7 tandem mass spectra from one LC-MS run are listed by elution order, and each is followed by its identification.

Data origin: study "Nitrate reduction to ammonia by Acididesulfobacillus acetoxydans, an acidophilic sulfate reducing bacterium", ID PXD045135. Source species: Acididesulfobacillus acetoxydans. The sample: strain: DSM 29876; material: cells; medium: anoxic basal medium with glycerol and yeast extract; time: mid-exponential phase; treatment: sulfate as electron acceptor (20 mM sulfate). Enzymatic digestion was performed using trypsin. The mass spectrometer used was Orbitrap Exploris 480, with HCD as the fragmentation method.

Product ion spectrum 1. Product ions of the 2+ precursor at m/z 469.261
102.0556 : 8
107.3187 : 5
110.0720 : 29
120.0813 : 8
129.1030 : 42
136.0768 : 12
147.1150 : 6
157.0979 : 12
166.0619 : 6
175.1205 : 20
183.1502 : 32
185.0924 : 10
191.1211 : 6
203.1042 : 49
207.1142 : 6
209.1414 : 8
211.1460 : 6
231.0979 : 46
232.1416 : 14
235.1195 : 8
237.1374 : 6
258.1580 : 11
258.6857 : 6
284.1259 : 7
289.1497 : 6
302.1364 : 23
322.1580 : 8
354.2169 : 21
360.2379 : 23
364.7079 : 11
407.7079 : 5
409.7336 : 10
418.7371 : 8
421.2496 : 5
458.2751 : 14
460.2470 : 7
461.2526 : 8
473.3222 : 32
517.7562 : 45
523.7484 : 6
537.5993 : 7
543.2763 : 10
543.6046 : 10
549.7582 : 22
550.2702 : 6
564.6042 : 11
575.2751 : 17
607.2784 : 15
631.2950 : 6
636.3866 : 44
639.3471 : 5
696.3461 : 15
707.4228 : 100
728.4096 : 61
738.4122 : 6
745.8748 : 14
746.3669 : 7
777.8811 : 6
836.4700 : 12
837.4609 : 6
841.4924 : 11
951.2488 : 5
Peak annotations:
imm(E) 102.0556
imm(Y) 136.0768
y1 175.1205
a2 203.1042
b2 231.0979
y2 232.1416
b3-H2O 284.1259
b3 302.1364
y6++ 354.2169
y3 360.2379
y7-H2O++ 409.7336
y7++ 418.7371
y4 473.3222
y5 636.3866
y6 707.4228
y7 836.4700
Likeliest peptide: TEAYLKGR
Assignment confidence: 0.99
Mods: none
Cleavages seen: 7 of 7
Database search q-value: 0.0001

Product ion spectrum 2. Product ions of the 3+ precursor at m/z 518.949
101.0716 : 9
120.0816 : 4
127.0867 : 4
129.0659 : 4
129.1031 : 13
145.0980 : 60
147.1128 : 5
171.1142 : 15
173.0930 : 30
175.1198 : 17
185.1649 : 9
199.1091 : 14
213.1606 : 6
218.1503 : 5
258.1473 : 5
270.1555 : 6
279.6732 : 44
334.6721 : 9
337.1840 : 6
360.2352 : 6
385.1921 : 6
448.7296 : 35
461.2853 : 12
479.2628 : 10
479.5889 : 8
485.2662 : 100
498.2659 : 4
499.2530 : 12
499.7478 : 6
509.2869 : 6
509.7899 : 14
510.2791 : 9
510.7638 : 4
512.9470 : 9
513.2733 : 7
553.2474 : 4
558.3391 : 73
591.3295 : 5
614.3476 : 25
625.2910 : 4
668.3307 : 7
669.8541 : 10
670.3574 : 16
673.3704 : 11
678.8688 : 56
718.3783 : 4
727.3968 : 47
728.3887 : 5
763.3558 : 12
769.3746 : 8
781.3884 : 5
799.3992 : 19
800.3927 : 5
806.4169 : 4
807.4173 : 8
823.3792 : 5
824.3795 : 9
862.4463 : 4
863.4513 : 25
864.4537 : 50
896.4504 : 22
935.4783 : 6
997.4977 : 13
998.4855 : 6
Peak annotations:
a2 171.1142
y1 175.1198
b2 199.1091
y5++ 279.6732
y6++ 337.1840
y3 360.2352
b7++ 385.1921
y4 461.2853
y13+++ 485.2662
b9++ 499.2530
p-H2O+++ 512.9470
p-NH3+++ 513.2733
y5 558.3391
y11++ 614.3476
y12-H2O++ 669.8541
y12-NH3++ 670.3574
y6 673.3704
y12++ 678.8688
y13++ 727.3968
b8-H2O 864.4537
b9 997.4977
Likeliest peptide: TPEGRVEIDPTGKR
Assignment confidence: 0.99
Mods: none
Cleavages seen: 9 of 13
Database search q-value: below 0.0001

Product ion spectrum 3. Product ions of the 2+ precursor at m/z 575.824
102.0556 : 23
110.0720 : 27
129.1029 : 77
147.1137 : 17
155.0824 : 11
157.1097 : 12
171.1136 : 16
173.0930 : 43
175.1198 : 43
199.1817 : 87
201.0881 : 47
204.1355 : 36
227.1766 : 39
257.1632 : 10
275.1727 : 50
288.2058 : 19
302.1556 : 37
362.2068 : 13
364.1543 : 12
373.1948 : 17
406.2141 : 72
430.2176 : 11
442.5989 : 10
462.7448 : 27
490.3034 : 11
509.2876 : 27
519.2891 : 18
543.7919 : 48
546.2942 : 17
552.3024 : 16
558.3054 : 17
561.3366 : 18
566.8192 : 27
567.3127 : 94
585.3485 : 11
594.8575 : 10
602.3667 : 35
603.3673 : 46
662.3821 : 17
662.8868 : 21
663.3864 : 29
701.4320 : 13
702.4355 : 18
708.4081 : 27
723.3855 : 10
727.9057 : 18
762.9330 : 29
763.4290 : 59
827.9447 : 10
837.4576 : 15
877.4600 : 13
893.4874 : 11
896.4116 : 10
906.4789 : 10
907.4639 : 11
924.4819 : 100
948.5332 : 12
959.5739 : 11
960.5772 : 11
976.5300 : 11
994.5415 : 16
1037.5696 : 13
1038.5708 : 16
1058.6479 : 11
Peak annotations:
imm(E) 102.0556
y1-H2O 129.1029
y1 147.1137
a2 199.1817
b2 227.1766
y3 362.2068
int SEF 364.1543
y8++ 462.7448
y4 490.3034
y9++ 519.2891
y5 561.3366
p-H2O++ 566.8192
p-NH3++ 567.3127
y6 708.4081
y7 837.4576
y8-H2O 906.4789
y8-NH3 907.4639
y8 924.4819
y9 1037.5696
y9 isotope 1038.5708
Likeliest peptide: ILSEFAKTNK
Assignment confidence: 0.90
Mods: none
Cleavages seen: 8 of 9
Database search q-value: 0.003
Apparently also in the isolation window: RTGIYAAGSVR (2+), giving y1 175.1198, y7 723.3855, b9 877.4600, y9 893.4874, b10 976.5300, y10 994.5415

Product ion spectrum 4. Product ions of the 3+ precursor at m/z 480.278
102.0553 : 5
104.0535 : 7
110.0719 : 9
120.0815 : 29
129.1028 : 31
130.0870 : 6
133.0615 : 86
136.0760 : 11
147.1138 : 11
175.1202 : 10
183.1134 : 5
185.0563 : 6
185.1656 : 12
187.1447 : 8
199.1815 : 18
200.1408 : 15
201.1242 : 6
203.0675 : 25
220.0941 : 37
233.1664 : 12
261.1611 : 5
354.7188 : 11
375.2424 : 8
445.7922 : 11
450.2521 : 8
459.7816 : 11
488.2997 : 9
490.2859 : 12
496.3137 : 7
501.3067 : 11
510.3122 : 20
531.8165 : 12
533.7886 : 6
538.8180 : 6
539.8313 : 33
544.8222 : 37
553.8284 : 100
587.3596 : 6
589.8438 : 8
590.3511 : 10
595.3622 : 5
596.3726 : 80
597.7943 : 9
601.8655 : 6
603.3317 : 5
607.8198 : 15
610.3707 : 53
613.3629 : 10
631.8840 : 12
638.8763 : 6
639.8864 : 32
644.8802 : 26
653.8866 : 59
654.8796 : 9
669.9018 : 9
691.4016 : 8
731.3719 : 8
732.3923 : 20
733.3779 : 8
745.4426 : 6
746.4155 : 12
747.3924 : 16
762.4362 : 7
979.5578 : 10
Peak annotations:
y1 133.0615
int SL-H2O 183.1134
int SL 201.1242
y2-NH3 203.0675
y2 220.0941
b7++ 354.7188
b10-H2O++ 501.3067
b10++ 510.3122
b11-H2O++ 544.8222
b11++ 553.8284
b12++ 610.3707
b13-H2O++ 644.8802
b13++ 653.8866
b7-NH3 691.4016
Likeliest peptide: RGGRIPAPITSLSN
Assignment confidence: 0.90
Mods: none
Cleavages seen: 5 of 13
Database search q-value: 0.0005

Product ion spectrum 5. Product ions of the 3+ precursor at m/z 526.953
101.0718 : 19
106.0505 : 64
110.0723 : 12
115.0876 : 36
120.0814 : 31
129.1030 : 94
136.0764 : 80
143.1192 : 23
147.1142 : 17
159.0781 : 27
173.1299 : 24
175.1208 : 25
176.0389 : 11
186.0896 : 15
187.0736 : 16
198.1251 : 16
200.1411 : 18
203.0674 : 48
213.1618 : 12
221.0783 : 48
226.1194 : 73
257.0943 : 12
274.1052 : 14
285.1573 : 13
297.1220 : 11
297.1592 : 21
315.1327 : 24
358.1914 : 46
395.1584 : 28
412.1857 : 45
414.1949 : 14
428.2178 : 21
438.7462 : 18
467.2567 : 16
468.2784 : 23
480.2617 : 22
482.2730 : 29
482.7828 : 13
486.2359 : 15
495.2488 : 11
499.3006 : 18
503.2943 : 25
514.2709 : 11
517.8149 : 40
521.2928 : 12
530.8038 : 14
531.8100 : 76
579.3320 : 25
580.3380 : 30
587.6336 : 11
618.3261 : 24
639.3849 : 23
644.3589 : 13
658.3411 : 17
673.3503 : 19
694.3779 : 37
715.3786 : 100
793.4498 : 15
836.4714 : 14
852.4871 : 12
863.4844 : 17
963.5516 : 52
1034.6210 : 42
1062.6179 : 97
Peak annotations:
imm(Q) 101.0718
y1 106.0505
imm(F) 120.0814
b2 200.1411
y2-H2O 203.0674
y2 221.0783
y3-H2O 274.1052
int PQA 297.1592
int QAD 315.1327
int PQAD 412.1857
b8++ 482.2730
b9++ 531.8100
b10++ 580.3380
b11++ 644.3589
b8 963.5516
a9 1034.6210
b9 1062.6179
Likeliest peptide: AKFIREAFVPQADS
Assignment confidence: 0.99
Mods: none
Cleavages seen: 7 of 13
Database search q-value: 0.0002

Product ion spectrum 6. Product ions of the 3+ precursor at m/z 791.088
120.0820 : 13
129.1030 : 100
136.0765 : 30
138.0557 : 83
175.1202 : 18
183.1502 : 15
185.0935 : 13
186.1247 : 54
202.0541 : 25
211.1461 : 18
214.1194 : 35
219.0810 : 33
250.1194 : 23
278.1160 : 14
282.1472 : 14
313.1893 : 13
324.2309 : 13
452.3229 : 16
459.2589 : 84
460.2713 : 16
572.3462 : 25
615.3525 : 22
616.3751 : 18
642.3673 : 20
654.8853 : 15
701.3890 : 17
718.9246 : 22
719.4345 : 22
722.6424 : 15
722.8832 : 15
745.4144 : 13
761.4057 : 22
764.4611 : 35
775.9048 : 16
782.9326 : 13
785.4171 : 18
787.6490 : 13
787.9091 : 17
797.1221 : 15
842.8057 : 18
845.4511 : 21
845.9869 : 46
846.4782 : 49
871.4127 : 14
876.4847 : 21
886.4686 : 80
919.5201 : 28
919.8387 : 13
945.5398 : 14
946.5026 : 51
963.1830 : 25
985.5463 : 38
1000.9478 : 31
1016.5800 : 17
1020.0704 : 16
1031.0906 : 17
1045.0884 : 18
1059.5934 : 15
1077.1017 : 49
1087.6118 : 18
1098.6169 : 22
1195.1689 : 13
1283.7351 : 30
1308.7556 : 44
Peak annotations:
y1-H2O 129.1030
y2-H2O 186.1247
b2 219.0810
int PLL 324.2309
int KPLL 452.3229
y5 459.2589
y6 572.3462
y13++ 654.8853
y7 701.3890
y14++ 718.9246
p-NH3+++ 785.4171
y9 886.4686
y10 985.5463
y20++ 1020.0704
y21-CH4SO++ 1045.0884
y21++ 1077.1017
y11 1098.6169
y13 1308.7556
Likeliest peptide: AM[+15.9949]NGGM[+15.9949]ELVKPLLVGQELPSAGK
Assignment confidence: 0.90
Mods: oxidation on M2 and oxidation on M6
Cleavages seen: 10 of 22
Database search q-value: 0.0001

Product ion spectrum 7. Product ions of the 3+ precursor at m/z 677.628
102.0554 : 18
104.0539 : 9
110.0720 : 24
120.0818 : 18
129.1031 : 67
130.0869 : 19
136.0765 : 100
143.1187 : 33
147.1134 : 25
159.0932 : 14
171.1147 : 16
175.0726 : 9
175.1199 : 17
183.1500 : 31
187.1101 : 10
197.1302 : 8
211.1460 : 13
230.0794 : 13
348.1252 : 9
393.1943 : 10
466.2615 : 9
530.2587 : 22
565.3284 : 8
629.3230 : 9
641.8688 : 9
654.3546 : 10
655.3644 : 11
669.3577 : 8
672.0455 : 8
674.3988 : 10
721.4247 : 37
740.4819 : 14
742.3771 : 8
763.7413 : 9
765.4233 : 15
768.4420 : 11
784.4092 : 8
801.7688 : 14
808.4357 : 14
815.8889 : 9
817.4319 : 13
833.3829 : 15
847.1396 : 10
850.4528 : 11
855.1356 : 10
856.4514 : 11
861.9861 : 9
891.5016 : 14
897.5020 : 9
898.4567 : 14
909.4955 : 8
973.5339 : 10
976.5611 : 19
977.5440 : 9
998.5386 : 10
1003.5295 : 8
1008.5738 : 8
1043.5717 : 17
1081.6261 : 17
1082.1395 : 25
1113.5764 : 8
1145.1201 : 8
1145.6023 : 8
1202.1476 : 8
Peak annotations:
imm(E) 102.0554
imm(M) 104.0539
imm(H) 110.0720
imm(F) 120.0818
imm(Y) 136.0765
a2 175.0726
y1 175.1199
b3-H2O 348.1252
y3 393.1943
y4 530.2587
y5-CH4SO 565.3284
y5 629.3230
y14++ 833.3829
y7 856.4514
y8 1003.5295
Likeliest peptide: DSYSGEEEMFNLVHAM[+15.9949]R
Assignment confidence: 0.90
Mods: oxidation on M16
Cleavages seen: 7 of 16
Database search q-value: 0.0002